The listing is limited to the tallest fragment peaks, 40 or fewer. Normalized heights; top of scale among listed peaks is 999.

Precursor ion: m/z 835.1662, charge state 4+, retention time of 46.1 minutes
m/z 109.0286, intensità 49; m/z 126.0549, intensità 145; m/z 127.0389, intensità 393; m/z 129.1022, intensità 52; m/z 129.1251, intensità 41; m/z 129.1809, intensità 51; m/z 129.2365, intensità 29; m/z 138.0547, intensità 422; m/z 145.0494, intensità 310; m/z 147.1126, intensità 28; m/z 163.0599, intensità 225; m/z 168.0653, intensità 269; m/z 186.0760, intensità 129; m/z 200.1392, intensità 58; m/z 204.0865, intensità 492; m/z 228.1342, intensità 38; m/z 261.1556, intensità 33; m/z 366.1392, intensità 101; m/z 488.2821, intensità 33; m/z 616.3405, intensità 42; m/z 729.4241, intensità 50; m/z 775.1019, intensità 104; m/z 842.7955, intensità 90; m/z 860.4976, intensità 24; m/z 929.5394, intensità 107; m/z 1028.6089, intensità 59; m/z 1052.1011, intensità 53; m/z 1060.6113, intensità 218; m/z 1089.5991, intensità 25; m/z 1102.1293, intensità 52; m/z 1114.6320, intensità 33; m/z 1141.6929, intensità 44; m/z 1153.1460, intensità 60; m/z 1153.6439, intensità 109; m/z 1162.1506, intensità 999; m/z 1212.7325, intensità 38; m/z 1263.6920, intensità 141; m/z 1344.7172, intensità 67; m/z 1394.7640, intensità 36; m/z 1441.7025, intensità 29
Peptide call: ISKIN[+1216.4229]NTHALVSLLQNLNK isolated at M+1
Posterior probability: 0.90
Runners-up: -
Formula: C139H238N30O63; Theoretical neutral mass: 3335.6342 Da; Intensity explained: 68%; Cleavages seen: 9 of 18; Protein match: Cadherin-13 (CDH13, P55290); Observed mass: 3336.636 Da (M+1 peak); Stretches of unproven order: I1-H8, S12-L13, N16-L17
What each peak is: 147.1126 = y1 | 261.1556 = y2 | 488.2821 = y4 | 616.3405 = y5 | 729.4241 = y6 | 929.5394 = y8 | 1028.6089 = y9 | 1141.6929 = y10 | 1212.7325 = y11 | 129.1022 = y1-18 | 138.0547 = oxonium HexNAc fragment | 168.0653 = oxonium HexNAc-2H2O | 186.0760 = oxonium HexNAc-H2O | 204.0865 = oxonium HexNAc | 366.1392 = oxonium HexHexNAc | 775.1019 = Y1^3+ | 842.7955 = Y2^3+ | 1060.6113 = Y0^2+ | 1162.1506 = Y1^2+ | 1263.6920 = Y2^2+ | 1344.7172 = Y3^2+ | 200.1392 = internal IN-28 | 228.1342 = internal IN

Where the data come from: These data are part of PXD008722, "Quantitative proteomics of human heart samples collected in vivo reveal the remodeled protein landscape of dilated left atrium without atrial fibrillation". Species: Homo sapiens. The sample: material: right atrium biopsy; clinical group: mitral valve regurgitation; fraction: 6. Proteins were digested with trypsin. The peptide ions were fragmented by HCD; the mass spectrometer was Q Exactive.